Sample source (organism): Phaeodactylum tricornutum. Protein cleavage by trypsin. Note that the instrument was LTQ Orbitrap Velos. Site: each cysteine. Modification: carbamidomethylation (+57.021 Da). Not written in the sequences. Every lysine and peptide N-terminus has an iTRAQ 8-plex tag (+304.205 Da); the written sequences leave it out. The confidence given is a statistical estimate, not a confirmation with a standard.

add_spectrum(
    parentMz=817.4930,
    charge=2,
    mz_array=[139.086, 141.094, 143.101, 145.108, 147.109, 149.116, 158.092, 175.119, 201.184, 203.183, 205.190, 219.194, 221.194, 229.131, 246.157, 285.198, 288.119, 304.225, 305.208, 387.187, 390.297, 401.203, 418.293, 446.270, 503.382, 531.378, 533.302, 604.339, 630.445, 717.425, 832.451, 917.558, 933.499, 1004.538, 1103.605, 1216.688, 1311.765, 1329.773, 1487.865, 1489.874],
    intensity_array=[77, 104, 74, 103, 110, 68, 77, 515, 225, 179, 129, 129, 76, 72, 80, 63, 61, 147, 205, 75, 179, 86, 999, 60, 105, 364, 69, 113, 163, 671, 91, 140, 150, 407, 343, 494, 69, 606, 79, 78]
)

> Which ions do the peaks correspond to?
y1-17	158.092
y1	175.119
y2-17	229.131
y2	246.157
internal ATD	288.119
internal VATD	387.187
a1	390.297
internal ATDL	401.203
b1	418.293
y4	446.270
a2	503.382
b2	531.378
y5	533.302
y6	604.339
b3	630.445
y7	717.425
y8	832.451
b6	917.558
y9	933.499
y10	1004.538
y11	1103.605
y12	1216.688

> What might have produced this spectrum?
LLVATDLASSLAR
Certainty: 99%

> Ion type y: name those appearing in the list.
y1, y2, y4, y5, y6, y7, y8, y9, y10, y11 and y12.